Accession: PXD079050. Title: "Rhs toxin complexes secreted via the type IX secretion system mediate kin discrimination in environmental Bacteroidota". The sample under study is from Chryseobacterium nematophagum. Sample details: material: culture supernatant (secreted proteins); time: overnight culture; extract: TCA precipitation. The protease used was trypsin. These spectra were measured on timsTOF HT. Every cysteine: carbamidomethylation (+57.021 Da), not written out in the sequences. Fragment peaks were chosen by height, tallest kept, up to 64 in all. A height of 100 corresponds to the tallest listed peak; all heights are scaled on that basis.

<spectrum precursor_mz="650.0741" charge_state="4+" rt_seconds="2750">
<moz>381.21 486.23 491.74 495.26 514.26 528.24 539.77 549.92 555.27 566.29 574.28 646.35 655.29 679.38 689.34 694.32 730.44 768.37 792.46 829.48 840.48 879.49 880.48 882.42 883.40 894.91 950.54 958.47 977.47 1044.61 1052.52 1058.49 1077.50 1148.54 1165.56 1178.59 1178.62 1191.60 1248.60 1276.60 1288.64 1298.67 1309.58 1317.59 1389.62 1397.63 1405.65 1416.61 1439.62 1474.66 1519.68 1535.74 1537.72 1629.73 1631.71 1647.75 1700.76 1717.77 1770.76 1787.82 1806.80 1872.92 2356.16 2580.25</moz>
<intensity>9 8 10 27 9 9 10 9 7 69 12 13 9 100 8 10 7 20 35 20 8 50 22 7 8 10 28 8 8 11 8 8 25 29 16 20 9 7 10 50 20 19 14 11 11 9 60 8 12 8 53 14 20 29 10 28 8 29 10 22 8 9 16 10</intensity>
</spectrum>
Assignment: SSFLKDHFDAQENQASILANFSK
ID confidence: 99%
Other possibilities: none
Theoretical neutral mass: 2596.2558 Da; Intensity explained: 56%; Cleavages seen: 12 of 22; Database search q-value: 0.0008; Source protein: TonB-dependent receptor (D1632_12670, A0A3M7L8W3); Stretches of unproven order: S1-D9, F21-K23
What each peak is: 679.38: y6; 566.29: y5; 1405.65: b12; 1519.68: b13; 1276.60: b11; 879.49: y8; 792.46: y7; 1629.73: b14-H2O; 1148.54: b10; 1647.75: b14; 950.54: y9; 495.26: y4; 1077.50: b9; 1787.82: b16-H2O; 894.91: b16-NH3 2+; 694.32: b12-H2O 2+; 1248.60: a11; 381.21: y3; 549.92: b14 3+; 1700.76: b15-H2O